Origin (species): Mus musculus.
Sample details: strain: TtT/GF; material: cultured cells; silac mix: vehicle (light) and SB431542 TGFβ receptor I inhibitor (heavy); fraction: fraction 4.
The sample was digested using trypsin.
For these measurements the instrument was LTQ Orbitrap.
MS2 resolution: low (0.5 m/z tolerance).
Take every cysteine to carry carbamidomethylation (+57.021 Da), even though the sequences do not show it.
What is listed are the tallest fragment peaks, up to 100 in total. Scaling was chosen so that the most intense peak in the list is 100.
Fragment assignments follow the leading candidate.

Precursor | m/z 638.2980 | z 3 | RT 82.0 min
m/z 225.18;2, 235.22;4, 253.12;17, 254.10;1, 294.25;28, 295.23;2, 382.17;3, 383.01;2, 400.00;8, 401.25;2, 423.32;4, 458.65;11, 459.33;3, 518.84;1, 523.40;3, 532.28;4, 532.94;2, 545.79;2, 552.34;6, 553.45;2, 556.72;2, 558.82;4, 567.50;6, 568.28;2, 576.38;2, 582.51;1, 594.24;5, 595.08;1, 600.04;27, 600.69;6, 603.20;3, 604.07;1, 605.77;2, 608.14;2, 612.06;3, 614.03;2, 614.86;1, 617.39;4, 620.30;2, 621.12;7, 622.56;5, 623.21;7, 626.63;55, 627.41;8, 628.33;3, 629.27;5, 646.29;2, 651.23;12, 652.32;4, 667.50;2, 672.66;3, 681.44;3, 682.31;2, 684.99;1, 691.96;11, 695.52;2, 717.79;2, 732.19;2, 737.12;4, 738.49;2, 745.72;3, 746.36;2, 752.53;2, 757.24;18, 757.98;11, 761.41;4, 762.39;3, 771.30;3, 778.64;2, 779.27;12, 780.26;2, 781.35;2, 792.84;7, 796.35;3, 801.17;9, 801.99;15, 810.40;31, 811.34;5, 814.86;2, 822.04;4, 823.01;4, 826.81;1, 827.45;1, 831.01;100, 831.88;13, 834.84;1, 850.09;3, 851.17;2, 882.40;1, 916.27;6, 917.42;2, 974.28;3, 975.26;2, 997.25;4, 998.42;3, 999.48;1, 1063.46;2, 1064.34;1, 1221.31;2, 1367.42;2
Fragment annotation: 253.12 b2 | 294.25 y2 | 400.00 b3 | 458.65 y7++ | 532.28 y8++ | 552.34 y4 | 553.45 y4 13C | 600.04 y14+++ | 651.23 y5 | 652.32 y5 13C | 681.44 b11++ | 691.96 y11++ | 745.72 b12++ | 757.24 y12++ | 779.27 y6 | 780.26 y6 13C | 801.17 b13-H2O++ | 810.40 b13++ | 831.01 y13++ | 850.09 b7 | 851.17 b7 13C | 916.27 y7 | 917.42 y7 13C | 997.25 b8 | 998.42 b8 13C
Possible identities:
1. DHFMDGFFHQVEEIR[+6.0201] (prob. 99%)
Mods: a heavy SILAC label on R15 | Molecular formula: C80[13C]6H119N23O25S | Calculated monoisotopic mass: 1911.8669 Da | Intensity explained: 53% | Bond coverage: 11 of 14 | Precursor neutral mass: 1911.872 Da | Stretches of unproven order: D5-F7, I14-R15